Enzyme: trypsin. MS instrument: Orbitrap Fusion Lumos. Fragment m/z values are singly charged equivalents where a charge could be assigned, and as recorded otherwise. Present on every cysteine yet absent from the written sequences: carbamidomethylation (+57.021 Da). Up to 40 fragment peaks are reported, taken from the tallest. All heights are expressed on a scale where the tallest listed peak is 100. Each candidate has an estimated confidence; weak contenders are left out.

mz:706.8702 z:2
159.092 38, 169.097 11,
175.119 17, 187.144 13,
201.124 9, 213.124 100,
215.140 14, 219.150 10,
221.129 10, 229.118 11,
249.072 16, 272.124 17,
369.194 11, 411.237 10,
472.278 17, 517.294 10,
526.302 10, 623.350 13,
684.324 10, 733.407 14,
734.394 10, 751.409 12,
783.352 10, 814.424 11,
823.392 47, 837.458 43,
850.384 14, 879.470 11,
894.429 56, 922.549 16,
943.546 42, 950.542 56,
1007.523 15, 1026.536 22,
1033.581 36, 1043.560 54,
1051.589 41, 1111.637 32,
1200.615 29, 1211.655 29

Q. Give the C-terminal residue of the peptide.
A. Proline, P.

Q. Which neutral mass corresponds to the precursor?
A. 1411.726 Da. Working: subtract the proton mass 1.00728 from the m/z, then multiply by 2.

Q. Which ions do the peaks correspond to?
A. 213.124 y2; 623.350 y6; 751.409 y7; 879.470 y8; 1026.536 y9; 201.124 b2; 1200.615 b10; 369.194 b3-18; 411.237 QKPG internal; 159.092 immonium W

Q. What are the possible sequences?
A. LSWFQQKPGQPP
Probability correct: 99%

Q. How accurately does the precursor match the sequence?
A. Theoretical m/z = 706.8697, thus error = +0.7 ppm.